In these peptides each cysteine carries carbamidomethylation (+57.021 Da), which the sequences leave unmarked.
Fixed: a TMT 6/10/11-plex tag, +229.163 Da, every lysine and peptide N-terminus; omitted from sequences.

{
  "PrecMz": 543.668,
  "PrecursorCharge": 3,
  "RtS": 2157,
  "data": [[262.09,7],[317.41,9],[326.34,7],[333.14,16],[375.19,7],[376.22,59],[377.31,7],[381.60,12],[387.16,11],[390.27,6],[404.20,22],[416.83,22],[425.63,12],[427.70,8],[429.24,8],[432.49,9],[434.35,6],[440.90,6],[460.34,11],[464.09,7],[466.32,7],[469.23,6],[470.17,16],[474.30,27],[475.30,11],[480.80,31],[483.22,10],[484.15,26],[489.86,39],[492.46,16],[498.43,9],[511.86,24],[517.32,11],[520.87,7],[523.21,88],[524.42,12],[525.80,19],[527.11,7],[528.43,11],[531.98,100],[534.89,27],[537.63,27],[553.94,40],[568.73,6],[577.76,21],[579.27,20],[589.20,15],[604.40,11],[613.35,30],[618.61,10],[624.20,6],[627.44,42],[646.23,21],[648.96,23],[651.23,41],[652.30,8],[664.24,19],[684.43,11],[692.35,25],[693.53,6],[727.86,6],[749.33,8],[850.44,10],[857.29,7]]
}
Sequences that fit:
#1 HVILGTQQFK (confidence 99%)
Molecular formula: C70[13C]8H127N17[15N]2O18
Theoretical neutral mass: 1627.9816 Da
Matched intensity: 46%
Bonds covered: 8 of 9
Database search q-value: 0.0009
Protein match: Eukaryotic translation initiation factor 3 subunit D (EIF3D, O15371)
Residues: 463-472
Precursor neutral mass: 1627.982 Da
Assigned peaks: y1 (376.22); y2 (523.21); y2^2+ (262.09); y3 (651.23); y4^2+ (390.27); y5^2+ (440.90); y6^2+ (469.23); y7^2+ (525.80); b2 (466.32); b3 (579.27); b4 (692.35); b5 (749.33); b5^2+ (375.19); b6 (850.44); b6^2+ (425.63); b7^2+ (489.86); b8^2+ (553.94); b9^2+ (627.44); b6-18^2+ (416.83); b7-18^2+ (480.80); prec-18^3+ (537.63); y1 13C (377.31); y3 13C (652.30); b4 13C (693.53)

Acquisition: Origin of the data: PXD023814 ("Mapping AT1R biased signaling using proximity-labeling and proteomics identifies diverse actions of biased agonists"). Organism of origin: Homo sapiens. Experimental condition: material: cells (streptavidin-enriched proximity-labeled proteins); genotype: doxycycline-inducible AT1R-APEX overexpression; extract: biotin-streptavidin enrichment; method: TMT multiplexed labeling, Orbitrap. The enzyme used for digestion was trypsin. The spectra were recorded with CID fragmentation. Low-resolution MS/MS; allow 0.5 m/z on fragment masses.